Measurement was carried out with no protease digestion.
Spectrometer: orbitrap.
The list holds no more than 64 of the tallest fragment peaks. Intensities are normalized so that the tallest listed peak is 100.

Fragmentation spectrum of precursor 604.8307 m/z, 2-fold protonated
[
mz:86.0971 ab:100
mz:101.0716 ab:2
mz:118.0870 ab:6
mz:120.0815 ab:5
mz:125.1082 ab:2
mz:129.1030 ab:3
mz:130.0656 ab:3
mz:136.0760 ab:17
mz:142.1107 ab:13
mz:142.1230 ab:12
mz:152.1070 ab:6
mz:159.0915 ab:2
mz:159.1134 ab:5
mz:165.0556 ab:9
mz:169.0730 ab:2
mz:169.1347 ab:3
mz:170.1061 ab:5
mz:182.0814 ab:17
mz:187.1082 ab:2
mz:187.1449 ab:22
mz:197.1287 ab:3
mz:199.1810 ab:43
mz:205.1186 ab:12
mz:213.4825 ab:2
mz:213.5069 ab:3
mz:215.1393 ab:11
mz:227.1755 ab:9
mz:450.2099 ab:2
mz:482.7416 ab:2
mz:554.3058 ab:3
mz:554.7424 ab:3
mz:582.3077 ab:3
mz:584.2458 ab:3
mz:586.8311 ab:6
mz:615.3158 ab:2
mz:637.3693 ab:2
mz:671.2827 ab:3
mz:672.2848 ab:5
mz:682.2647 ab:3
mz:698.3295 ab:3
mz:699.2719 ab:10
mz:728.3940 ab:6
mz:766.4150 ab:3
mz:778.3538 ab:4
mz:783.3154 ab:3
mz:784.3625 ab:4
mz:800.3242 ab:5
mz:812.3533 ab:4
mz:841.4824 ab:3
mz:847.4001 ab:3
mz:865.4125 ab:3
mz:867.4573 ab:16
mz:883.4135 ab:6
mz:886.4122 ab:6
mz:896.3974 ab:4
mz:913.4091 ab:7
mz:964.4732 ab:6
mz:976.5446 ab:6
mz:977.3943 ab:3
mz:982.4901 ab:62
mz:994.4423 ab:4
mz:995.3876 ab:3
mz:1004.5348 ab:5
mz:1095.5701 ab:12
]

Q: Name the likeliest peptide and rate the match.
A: LLDTERLYSV, firm

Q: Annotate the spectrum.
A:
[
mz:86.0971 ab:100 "immonium L/I"
mz:101.0716 ab:2 "?"
mz:118.0870 ab:6 "y1+"
mz:120.0815 ab:5 "?"
mz:125.1082 ab:2 "?"
mz:129.1030 ab:3 "?"
mz:130.0656 ab:3 "?"
mz:136.0760 ab:17 "immonium Y"
mz:142.1107 ab:13 "?"
mz:142.1230 ab:12 "?"
mz:152.1070 ab:6 "?"
mz:159.0915 ab:2 "?"
mz:159.1134 ab:5 "?"
mz:165.0556 ab:9 "?"
mz:169.0730 ab:2 "?"
mz:169.1347 ab:3 "?"
mz:170.1061 ab:5 "?"
mz:182.0814 ab:17 "?"
mz:187.1082 ab:2 "y2-H2O+"
mz:187.1449 ab:22 "?"
mz:197.1287 ab:3 "?"
mz:199.1810 ab:43 "a2+"
mz:205.1186 ab:12 "y2+"
mz:213.4825 ab:2 "?"
mz:213.5069 ab:3 "?"
mz:215.1393 ab:11 "?"
mz:227.1755 ab:9 "b2+"
mz:450.2099 ab:2 "?"
mz:482.7416 ab:2 "y8-H2O++"
mz:554.3058 ab:3 "?"
mz:554.7424 ab:3 "?"
mz:582.3077 ab:3 "?"
mz:584.2458 ab:3 "?"
mz:586.8311 ab:6 "?"
mz:615.3158 ab:2 "?"
mz:637.3693 ab:2 "y5+"
mz:671.2827 ab:3 "?"
mz:672.2848 ab:5 "?"
mz:682.2647 ab:3 "?"
mz:698.3295 ab:3 "?"
mz:699.2719 ab:10 "?"
mz:728.3940 ab:6 "b6+"
mz:766.4150 ab:3 "y6+"
mz:778.3538 ab:4 "?"
mz:783.3154 ab:3 "?"
mz:784.3625 ab:4 "?"
mz:800.3242 ab:5 "?"
mz:812.3533 ab:4 "?"
mz:841.4824 ab:3 "b7+"
mz:847.4001 ab:3 "?"
mz:865.4125 ab:3 "?"
mz:867.4573 ab:16 "y7+"
mz:883.4135 ab:6 "?"
mz:886.4122 ab:6 "?"
mz:896.3974 ab:4 "?"
mz:913.4091 ab:7 "?"
mz:964.4732 ab:6 "y8-H2O+"
mz:976.5446 ab:6 "a8+"
mz:977.3943 ab:3 "?"
mz:982.4901 ab:62 "y8+"
mz:994.4423 ab:4 "?"
mz:995.3876 ab:3 "?"
mz:1004.5348 ab:5 "b8+"
mz:1095.5701 ab:12 "y9+"
]

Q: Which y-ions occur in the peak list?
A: y1, y2, y5, y6, y7, y8 and y9.